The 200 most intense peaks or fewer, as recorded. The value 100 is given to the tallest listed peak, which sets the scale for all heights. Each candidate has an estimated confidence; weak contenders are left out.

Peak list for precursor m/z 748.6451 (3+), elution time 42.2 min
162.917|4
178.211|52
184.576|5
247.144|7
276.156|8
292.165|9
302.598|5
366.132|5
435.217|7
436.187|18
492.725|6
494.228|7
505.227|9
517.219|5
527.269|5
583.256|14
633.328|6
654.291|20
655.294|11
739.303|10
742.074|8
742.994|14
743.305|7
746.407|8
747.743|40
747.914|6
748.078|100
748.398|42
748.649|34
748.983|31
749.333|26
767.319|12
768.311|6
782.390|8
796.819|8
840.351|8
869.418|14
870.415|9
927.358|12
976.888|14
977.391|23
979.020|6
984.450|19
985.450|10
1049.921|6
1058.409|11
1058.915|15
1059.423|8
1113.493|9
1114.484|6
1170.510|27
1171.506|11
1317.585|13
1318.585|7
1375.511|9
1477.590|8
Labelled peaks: 276.156 [y(2)], 292.165 [b(2)], 366.132 [internal YSD], 435.217 [y(7)^2], 436.187 [y(3)], 492.725 [y(8)^2], 494.228 [b(4)], 583.256 [y(4)], 654.291 [y(5)], 655.294 [y(5) isotope], 739.303 [y(12)^2], 748.649 [precursor^3], 748.983 [precursor^3 isotope], 767.319 [b(7)], 782.390 [y(6)], 796.819 [y(13)^2], 840.351 [y(14)^2], 869.418 [y(7)], 870.415 [y(7) isotope], 927.358 [b(8)], 976.888 [y(17)^2], 977.391 [y(17)^2 isotope], 984.450 [y(8)], 985.450 [y(8) isotope], 1049.921 [y(18)-17^2], 1058.409 [y(18)^2], 1058.915 [y(18)^2 isotope], 1059.423 [y(18)^2 2nd isotope], 1113.493 [y(9)], 1170.510 [y(10)], 1171.506 [y(10) isotope], 1317.585 [y(11)], 1318.585 [y(11) isotope], 1375.511 [b(12)], 1477.590 [y(12)]
Peptide: KYSDASDC[+57.0215]FGEDSKAFC[+57.0215]EK
ID confidence: 0.99
PTMs: carbamidomethylation on C8 and carbamidomethylation on C17 | Formula: C94H138N24O36S2 | Error: -0.5 ppm | Intensity explained: 55% | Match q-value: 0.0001

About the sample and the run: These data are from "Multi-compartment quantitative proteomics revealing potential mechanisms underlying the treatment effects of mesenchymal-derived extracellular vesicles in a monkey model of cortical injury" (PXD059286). This sample is of Macaca mulatta origin. Experimental condition: material: depleted plasma; health: cortical injury of primary motor cortex; time: 14 days after injury (before second infusion). The digestion used trypsin. The fragmentation method was HCD, and the measurements were made on Orbitrap Fusion Lumos.